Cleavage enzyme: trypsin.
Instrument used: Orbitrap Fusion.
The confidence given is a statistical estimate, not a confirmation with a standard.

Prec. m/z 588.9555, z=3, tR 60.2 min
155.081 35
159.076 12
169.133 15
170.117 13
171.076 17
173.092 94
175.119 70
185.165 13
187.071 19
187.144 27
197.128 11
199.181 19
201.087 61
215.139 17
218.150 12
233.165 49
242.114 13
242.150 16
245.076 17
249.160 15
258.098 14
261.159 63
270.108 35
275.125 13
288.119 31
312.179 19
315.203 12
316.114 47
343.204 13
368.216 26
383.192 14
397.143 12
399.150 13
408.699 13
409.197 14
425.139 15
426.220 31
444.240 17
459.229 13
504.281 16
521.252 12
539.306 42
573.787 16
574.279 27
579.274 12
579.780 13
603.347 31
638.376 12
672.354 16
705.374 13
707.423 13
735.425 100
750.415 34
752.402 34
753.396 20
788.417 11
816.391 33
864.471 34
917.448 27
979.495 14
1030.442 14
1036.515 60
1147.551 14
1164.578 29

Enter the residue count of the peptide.
16 residues in total.

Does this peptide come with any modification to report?
Negative.

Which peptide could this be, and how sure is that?
#1 AEDATLQGDEPVLNHR, 99%

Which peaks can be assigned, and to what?
internal DA-CO	159.076
internal PV-CO	169.133
a2	173.092
y1	175.119
internal DA	187.071
internal TL-CO	187.144
internal PV	197.128
b2	201.087
internal TL	215.139
internal LQ	242.150
internal ED	245.076
a3	288.119
y2	312.179
b3	316.114
y6++	368.216
internal GDEP	399.150
y3-NH3	409.197
y3	426.220
y4	539.306
y10-H2O++	573.787
y10-NH3++	574.279
y5	638.376
y6	735.425
y7	864.471
y8	979.495
b10	1030.442
y9	1036.515
y10-NH3	1147.551
y10	1164.578
Probably co-isolated: DGDHFVSLER [z=2] - b4 425.139, y4 504.281, y5 603.347, y6 750.415